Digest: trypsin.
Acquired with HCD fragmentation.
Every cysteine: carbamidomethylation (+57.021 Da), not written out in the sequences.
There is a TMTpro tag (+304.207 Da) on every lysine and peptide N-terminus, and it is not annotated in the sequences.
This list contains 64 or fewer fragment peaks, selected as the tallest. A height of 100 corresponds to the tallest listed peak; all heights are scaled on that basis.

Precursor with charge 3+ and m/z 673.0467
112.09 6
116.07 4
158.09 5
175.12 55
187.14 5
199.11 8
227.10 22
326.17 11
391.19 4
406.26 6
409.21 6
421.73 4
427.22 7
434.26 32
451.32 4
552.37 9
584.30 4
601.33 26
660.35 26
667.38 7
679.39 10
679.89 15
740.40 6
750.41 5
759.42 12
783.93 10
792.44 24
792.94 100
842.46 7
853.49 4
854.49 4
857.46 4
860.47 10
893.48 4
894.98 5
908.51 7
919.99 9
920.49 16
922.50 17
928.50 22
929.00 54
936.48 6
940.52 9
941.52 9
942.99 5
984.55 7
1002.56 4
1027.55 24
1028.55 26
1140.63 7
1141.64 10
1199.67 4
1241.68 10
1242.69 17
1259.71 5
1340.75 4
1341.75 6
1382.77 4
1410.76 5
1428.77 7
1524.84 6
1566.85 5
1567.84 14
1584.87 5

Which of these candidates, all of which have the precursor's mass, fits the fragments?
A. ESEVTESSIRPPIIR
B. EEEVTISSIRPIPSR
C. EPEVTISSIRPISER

Pick C, EPEVTISSIRPISER. Matched ions (b and y): 3 for A, 3 for B and 9 for C.

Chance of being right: 99%
Fragment matches: {"y1": 175.12, "b1": 434.26, "y9-NH3 isotope": 1028.55, "y5": 601.33, "b3": 660.35, "y14 2+": 792.44, "y9-NH3": 1027.55, "internal PE": 227.10, "b9-H2O": 1242.69, "y12 2+ isotope": 679.89, "b4": 759.42, "internal PEV": 326.17, "y14-NH3 2+": 783.93, "b5": 860.47, "y12 2+": 679.39, "y10-NH3 isotope": 1141.64, "y11-NH3": 1241.68, "y8-NH3 isotope": 941.52, "y8-NH3": 940.52, "internal PE-CO": 199.11, "b5-H2O": 842.46, "p-NH3 3+": 667.38, "y10-NH3": 1140.63, "internal PEVT": 427.22, "y6-NH3": 740.40, "y12-NH3 isotope": 1341.75, "a1": 406.26, "imm R-NH3": 112.09, "y14-NH3": 1566.85, "y1-NH3": 158.09, "y5-NH3": 584.30, "y7-NH3 isotope": 854.49, "y3": 391.19, "y12-NH3": 1340.75, "y7-NH3": 853.49}